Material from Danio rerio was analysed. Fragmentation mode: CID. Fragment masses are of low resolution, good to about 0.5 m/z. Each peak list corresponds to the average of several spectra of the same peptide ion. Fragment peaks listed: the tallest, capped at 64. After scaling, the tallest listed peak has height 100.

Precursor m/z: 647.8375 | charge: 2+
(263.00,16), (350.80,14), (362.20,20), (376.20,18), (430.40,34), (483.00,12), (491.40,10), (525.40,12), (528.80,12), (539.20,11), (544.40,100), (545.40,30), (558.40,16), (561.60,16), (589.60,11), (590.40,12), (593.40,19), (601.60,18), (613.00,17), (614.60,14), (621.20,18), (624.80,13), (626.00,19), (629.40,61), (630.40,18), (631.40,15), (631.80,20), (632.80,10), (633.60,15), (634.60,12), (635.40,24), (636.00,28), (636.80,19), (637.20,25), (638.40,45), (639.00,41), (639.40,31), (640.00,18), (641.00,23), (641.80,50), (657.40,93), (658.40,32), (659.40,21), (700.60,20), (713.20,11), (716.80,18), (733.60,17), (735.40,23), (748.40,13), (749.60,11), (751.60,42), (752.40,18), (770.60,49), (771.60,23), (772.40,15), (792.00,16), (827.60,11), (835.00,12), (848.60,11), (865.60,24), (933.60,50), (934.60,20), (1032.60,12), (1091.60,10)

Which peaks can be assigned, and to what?
ion	m/z
y4	430.40
y5 +N	544.40
y6 +I	657.40
y7 +L	770.60
y8 +Y	933.60
y9 +V	1032.60
b3 +FDV	362.20
b4 +Y	525.40
b5 +L	638.40
b6 +I	751.60
b7 +N	865.60
b9 +PE	1091.60
b6-H2O	733.60
b7-NH3	848.60
p-H2O^2	639.00
y5 13C	545.40
y6 13C	658.40
b6 13C	752.40
y7 13C	771.60
y8 13C	934.60

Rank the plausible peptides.
- FDVYLINPEGK (prob. 99%)

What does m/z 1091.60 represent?
At m/z 1091.60 the ion is b9, which denotes the first 9 residues (FDVYLINPE), charge 1+.

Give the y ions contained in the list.
y4, y5, y6, y7, y8 and y9.

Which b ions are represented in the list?
b3, b4, b5, b6, b7 and b9.

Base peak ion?
The peak at m/z 544.40 is the ion y5, which here means the last 5 residues (NPEGK), charge 1+.